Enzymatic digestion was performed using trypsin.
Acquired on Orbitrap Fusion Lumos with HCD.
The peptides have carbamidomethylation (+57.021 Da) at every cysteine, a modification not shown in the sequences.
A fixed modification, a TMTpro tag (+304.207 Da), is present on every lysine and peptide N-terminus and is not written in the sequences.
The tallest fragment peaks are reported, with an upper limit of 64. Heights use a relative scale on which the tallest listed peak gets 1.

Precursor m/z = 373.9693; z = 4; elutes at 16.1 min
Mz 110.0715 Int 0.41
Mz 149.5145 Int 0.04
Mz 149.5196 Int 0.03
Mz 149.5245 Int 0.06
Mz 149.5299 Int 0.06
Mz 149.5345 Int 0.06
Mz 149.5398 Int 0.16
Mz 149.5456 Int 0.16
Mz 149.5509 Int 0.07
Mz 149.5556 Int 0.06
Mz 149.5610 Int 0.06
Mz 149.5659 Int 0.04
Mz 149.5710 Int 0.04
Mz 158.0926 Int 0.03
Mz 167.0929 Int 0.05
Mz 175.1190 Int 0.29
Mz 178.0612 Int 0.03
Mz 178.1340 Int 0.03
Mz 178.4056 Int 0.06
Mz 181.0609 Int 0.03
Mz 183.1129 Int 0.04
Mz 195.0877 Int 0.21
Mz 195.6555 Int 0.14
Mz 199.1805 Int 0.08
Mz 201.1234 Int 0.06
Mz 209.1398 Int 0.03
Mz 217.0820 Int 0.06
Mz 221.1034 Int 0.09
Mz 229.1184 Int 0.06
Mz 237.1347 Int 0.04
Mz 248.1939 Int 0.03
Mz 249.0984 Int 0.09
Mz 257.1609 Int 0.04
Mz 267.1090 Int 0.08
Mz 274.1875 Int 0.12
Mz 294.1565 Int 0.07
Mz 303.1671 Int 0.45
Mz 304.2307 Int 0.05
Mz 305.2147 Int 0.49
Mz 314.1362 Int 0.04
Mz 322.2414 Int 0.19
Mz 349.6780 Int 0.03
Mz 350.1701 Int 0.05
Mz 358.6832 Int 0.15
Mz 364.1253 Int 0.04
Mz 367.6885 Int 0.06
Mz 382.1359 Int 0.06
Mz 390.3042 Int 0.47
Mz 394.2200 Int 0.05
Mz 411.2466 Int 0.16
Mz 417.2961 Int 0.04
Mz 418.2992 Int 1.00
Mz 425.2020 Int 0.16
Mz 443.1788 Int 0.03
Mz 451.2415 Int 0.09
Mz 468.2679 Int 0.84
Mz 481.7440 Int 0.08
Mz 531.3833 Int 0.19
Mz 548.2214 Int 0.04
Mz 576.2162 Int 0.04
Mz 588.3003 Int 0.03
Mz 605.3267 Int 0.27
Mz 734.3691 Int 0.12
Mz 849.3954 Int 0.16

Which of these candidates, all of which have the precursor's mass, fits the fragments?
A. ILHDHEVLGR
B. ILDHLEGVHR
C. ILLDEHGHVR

C, which is ILLDEHGHVR. Tally of matched b and y ions: 4 for A, 6 for B and 13 for C.

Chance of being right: 0.99
Assignments: y1 at 175.1190; y2 at 274.1875; y3 at 411.2466; y4 at 468.2679; y5 at 605.3267; y5(2+) at 303.1671; y6 at 734.3691; y6(2+) at 367.6885; y7 at 849.3954; y7(2+) at 425.2020; y8(2+) at 481.7440; b1 at 418.2992; b2 at 531.3833; y1-NH3 at 158.0926; y2-NH3 at 257.1609; y3-NH3 at 394.2200; y4-NH3 at 451.2415; y5-NH3 at 588.3003; y6-H2O(2+) at 358.6832; a1 at 390.3042; HG-CO internal at 167.0929; HG internal at 195.0877; LD-CO internal at 201.1234; HV-CO internal at 209.1398; LD internal at 229.1184; HV internal at 237.1347; EH-H2O internal at 249.0984; EH internal at 267.1090; GHV internal at 294.1565; DEH-H2O internal at 364.1253; DEH internal at 382.1359; immonium H at 110.0715; tag ion at 305.2147